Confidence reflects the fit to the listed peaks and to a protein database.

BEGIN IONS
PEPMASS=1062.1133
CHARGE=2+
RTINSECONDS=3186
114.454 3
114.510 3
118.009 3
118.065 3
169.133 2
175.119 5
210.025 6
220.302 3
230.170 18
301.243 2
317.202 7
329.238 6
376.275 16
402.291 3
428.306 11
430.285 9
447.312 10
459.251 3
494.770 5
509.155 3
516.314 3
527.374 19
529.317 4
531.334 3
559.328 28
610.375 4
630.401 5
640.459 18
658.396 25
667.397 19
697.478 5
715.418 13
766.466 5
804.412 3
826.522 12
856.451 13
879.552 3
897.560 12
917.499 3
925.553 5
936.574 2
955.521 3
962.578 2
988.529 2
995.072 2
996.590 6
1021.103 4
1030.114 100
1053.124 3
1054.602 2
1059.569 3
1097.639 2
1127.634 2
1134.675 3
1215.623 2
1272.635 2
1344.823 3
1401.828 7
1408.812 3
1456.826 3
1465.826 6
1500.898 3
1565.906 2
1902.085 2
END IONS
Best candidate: [TMT6plex]-SIEVGPLATM[Oxidation]LVGYAK[TMT6plex]
Assignment confidence: 99%
Calculated mass: 2122.2114 Da; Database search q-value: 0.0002; From protein: Periplasmic [NiFe] hydrogenase large subunit (DQK91_07035, A0A6P1ZIP9)
Peak identities: 230.170: intact tag, 317.202: b1, 376.275: y1, 402.291: a2, 430.285: b2, 447.312: y2, 531.334: a3, 559.328: b3, 610.375: y3, 630.401: a4, 658.396: b4, 667.397: y4, 715.418: b5, 766.466: y5, 879.552: y6, 897.560: a7, 925.553: b7, 996.590: b8, 1030.114: precursor-64^2, 1097.639: b9, 1127.634: y8, 1134.675: y9-64, 1401.828: y12-64, 1408.812: y11, 1456.826: b12, 1465.826: y12, 1500.898: y13-64

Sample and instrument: The sample is from Oceanidesulfovibrio marinus. A sulfate-reducing bacterium isolated from deep-sea cold seep sediment was grown in sulfate-reducing medium with different added sulfur sources (sulfate, thiosulfate, sulfite, sulfide) or incubated in situ at a cold seep versus the laboratory, and its proteome was compared by TMT-labelled quantitative proteomics. The runs are high-pH reverse-phase fractions of a pooled TMT-labelled peptide mixture. The sample: run type: fraction series; strain: CS1; material: cells. The proteins underwent trypsin digestion. Instrument used: Q Exactive Plus. Fragmentation used: HCD.